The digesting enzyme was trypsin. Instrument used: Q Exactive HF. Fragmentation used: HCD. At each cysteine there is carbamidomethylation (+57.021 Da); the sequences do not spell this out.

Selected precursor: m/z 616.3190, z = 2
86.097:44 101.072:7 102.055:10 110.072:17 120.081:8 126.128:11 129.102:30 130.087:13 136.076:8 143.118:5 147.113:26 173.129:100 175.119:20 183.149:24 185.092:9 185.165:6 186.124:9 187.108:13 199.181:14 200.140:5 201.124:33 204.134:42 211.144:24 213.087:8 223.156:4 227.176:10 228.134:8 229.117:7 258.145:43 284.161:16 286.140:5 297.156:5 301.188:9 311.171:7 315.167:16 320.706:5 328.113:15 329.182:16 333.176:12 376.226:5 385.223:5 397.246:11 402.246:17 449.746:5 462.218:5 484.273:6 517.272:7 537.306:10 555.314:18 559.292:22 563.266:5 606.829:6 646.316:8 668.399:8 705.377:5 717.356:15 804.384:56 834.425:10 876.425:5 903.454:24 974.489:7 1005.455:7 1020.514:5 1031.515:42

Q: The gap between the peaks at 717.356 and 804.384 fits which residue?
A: Delta = 87.028; match: serine (S) (residue mass 87.032).

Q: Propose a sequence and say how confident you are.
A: SIGAVSAEDNIR
Probability: 0.99

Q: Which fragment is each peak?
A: a2 at 173.129, y7 at 804.384, imm. L/I at 86.097, b3 at 258.145, y10 at 1031.515, b2 at 201.124, y8 at 903.454, y1 at 175.119, y3 at 402.246, b4 at 329.182, int(GAVS) at 315.167, y6 at 717.356, int(VS) at 187.108, imm. E at 102.055, a4 at 301.188, int(NI) at 228.134, y5 at 646.316, y9 at 974.489, y4 at 517.272, b4-H2O at 311.171, y3-NH3 at 385.223, int(NI-CO) at 200.140

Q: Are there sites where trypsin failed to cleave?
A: No site was missed.

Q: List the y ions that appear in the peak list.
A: y1, y3, y4, y5, y6, y7, y8, y9 and y10.

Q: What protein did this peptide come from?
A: MIF-like protein mif-2 (mif-2, Q18785, Caenorhabditis elegans), residues 64 to 75.